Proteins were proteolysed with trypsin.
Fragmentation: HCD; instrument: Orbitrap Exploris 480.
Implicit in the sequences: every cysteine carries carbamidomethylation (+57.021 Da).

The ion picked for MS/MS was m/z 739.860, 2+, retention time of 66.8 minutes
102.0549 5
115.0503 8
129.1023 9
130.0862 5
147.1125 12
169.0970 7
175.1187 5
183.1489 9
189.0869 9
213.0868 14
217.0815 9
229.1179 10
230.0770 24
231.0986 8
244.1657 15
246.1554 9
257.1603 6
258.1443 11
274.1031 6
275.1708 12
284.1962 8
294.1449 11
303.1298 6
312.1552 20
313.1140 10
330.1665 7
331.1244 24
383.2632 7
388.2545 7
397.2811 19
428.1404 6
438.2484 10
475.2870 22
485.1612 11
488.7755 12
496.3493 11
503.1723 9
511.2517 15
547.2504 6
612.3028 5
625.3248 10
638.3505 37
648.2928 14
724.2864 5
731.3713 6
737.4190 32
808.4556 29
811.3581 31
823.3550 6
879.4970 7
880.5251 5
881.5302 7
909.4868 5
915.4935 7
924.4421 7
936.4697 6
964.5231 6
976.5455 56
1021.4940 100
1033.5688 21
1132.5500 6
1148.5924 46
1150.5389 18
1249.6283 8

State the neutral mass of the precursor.
Evaluating 2 × (m/z − 1.00728) gives 1477.705 Da.

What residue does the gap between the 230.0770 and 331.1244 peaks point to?
The spacing of 101.0474 matches threonine (T), whose residue mass is 101.0477.

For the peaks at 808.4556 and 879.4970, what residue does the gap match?
Gap: 71.0414 | Match: alanine (A) | Residue mass: 71.0371

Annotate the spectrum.
y1 147.1125 | y2 275.1708 | y3 388.2545 | y4 475.2870 | y5 638.3505 | y6 737.4190 | y7 808.4556 | y8 879.4970 | y9 976.5455 | y9²⁺ 488.7755 | y10 1033.5688 | y11 1148.5924 | y12²⁺ 625.3248 | b2 115.0503 | b3 230.0770 | b4 331.1244 | b6 503.1723 | y1-H2O 129.1023 | y1-NH3 130.0862 | y2-H2O 257.1603 | y2-NH3 258.1443 | b4-H2O 313.1140 | b5-H2O 428.1404 | b6-H2O 485.1612 | b9-H2O 724.2864 | b10-H2O 823.3550 | a4 303.1298 | int. PA 169.0970 | int. DT-CO 189.0869 | int. DT 217.0815 | int. GDT 274.1031

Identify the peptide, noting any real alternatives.
GGDTN[+0.9840]GPAAVYSIQK (99%)

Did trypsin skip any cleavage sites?
None were missed.

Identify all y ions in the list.
y1, y2, y3, y4, y5, y6, y7, y8, y9, y10, y11 and y12.

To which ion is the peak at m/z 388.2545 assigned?
The annotation at m/z 388.2545 is y3, which stands for the last 3 residues (IQK), charge 1+.